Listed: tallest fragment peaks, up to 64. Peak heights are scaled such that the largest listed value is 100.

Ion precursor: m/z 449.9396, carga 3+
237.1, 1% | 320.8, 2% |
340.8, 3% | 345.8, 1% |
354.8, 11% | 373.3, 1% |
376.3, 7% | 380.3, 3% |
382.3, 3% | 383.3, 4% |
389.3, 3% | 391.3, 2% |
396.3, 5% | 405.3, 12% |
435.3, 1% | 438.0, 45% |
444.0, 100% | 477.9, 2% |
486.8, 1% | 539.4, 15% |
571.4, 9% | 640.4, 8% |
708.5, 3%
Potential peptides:
#1 (+229.16)-ELVHTYK(+229.16) - 0.99
Modified residues: a TMT 6/10/11-plex tag on the N-terminus and a TMT 6/10/11-plex tag on K7
Precursor mass error: +0.4 ppm
Matched intensity: 73%
Cleavages seen: 4 of 6
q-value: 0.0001
Taxon: Homo sapiens
Ion assignments:
m/z 354.8: b4²⁺
m/z 376.3: y1
m/z 380.3: y4-H2O²⁺
m/z 389.3: y4²⁺
m/z 396.3: b5-H2O²⁺
m/z 405.3: b5²⁺
m/z 444.0: parent-H2O³⁺
m/z 539.4: y2
m/z 571.4: b3
m/z 640.4: y3
m/z 708.5: b4

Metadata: Species: Homo sapiens. Conditions of this sample: run type: fraction series; strain: Jurkat; material: cells; health: T-cell acute lymphoblastic leukemia cell line; time: 4 hours; tmt channels: vehicle (DMSO) x3, ALV1 1 µM, ALV2 1 µM; fraction: 11. Proteins were cut into peptides with trypsin. Acquired on Orbitrap Fusion Lumos with CID. Low-resolution MS/MS; allow 0.5 m/z on fragment masses.